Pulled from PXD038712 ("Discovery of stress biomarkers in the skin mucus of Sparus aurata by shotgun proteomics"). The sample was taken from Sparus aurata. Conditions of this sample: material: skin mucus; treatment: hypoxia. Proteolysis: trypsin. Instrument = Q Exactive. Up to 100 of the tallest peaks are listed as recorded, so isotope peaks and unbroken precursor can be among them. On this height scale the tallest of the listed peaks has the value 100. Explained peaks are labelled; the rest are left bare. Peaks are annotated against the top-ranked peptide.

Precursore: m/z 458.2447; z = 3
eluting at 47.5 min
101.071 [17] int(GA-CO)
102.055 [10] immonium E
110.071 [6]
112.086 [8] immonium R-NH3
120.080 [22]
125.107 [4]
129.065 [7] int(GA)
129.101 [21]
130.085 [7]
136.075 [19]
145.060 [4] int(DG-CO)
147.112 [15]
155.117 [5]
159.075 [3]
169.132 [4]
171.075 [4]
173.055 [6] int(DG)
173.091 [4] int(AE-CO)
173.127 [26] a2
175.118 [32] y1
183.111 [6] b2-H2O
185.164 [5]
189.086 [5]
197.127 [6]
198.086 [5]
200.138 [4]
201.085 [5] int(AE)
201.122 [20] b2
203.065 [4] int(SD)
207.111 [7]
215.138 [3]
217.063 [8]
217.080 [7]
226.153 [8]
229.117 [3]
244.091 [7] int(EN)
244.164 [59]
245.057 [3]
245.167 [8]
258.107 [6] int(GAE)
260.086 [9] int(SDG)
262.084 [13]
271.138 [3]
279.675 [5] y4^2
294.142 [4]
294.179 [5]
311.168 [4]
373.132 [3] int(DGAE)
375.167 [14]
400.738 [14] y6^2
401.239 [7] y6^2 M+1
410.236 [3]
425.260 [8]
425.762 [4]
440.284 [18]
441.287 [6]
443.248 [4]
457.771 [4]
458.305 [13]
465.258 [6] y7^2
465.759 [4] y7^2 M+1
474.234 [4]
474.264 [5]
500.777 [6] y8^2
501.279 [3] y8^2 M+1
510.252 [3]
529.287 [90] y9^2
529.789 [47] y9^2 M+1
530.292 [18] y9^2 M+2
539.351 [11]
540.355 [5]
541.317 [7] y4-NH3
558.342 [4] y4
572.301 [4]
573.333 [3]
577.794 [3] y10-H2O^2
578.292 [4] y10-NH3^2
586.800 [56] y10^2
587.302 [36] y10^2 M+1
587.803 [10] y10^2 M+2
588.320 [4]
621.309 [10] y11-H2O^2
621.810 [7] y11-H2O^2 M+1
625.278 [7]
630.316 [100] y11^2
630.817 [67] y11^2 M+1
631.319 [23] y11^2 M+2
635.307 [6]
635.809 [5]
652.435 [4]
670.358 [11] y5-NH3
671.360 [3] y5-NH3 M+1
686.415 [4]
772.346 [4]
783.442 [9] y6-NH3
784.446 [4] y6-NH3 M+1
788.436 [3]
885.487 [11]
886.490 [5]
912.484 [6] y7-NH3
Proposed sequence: LSDGAELENLRR
Certainty: high
Modified residues: none
Chemical formula: C56H97N19O21
Calculated mass: 1371.7106 Da
Precursor error: +1.2 ppm
Bonds covered: 8 of 11
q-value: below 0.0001
Organism: Sparus aurata
Precursor neutral mass: 1371.712 Da
Probably co-isolated: M(ox)NIVPVPK/2 at m/z 457.26, with 147.112 y1, 244.164 y2, 262.084 b2, 375.167 b3, 440.284 y4, 474.234 b4, 539.351 y5, 652.435 y6